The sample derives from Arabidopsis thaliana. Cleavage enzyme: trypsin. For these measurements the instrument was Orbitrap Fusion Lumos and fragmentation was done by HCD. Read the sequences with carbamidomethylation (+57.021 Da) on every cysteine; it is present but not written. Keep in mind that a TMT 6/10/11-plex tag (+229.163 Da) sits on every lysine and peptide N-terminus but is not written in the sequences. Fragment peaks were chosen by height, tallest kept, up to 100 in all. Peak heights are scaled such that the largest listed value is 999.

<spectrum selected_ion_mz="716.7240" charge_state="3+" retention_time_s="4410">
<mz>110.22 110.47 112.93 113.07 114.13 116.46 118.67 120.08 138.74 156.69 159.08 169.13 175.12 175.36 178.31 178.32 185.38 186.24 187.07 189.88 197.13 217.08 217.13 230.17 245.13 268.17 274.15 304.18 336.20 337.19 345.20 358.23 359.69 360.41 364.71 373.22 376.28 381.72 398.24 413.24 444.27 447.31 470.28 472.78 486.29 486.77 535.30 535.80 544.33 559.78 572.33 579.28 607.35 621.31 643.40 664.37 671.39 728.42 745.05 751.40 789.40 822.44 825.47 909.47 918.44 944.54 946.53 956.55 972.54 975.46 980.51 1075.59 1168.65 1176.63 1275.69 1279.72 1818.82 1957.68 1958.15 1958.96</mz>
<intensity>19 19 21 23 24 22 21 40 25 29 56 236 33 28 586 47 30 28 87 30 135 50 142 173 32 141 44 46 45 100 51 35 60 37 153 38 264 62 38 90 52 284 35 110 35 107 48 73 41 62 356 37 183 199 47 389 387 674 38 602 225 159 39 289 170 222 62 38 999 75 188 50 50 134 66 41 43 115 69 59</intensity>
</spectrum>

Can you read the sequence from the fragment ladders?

The 3+ precursor ion, m/z 716.7240, has neutral mass 2147.150 Da.

y ladder from the C-terminus, baseline water + proton = 19.018:
y1 376.28: +357.26 = K(+229.16)
y2 447.31: +71.03 = A
y3 607.35: +160.04 = C(+57.02)
y4 664.37: +57.02 = G
y5 751.40: +87.03 = S
y6 822.44: +71.04 = A
y7 909.47: +87.03 = S
y8 980.51: +71.04 = A
y10 1176.63: +196.12 = possibly P + V
Step from the final y ion to the whole peptide (MH+): 971.53 = a gap that this step does not resolve

b-ion ladder, read starting at the N-terminus, from a single proton (1.007):
b1 345.20: +344.19 = D with the terminal +229.16
b2 444.27: +99.07 = V
b3 572.33: +128.06 = Q
b4 671.39: +99.06 = V
b5 728.42: +57.03 = G
b6 825.47: +97.05 = P
b7 972.54: +147.07 = F
b9 1168.65: +196.11 = possibly P + V

So far the sequence reads DVQVGPF[196.11]ASASGCAK, with masses in place of the unread parts.

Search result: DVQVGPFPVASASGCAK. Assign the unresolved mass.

PV accounts for the 196.11 gap (calc. 196.121).
Its calculated mass is 2147.145 Da, and the precursor gives 2147.150.

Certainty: 0.99
Fragment ions: 972.54 -> b7, 728.42 -> b5, 751.40 -> y5, 664.37 -> y4, 671.39 -> b4, 572.33 -> b3, 909.47 -> y7, 447.31 -> y2, 376.28 -> y1, 169.13 -> internal PV-CO, 944.54 -> a7, 980.51 -> y8, 607.35 -> y3, 230.17 -> whole tag, 822.44 -> y6, 217.13 -> internal PF-CO, 268.17 -> internal PVA, 197.13 -> internal PV, 1176.63 -> y10, 159.08 -> internal AS, 444.27 -> b2, 345.20 -> b1, 1168.65 -> b9, 643.40 -> a4, 304.18 -> y3^2+, 544.33 -> a3, 120.08 -> immonium F, 825.47 -> b6, 245.13 -> internal PF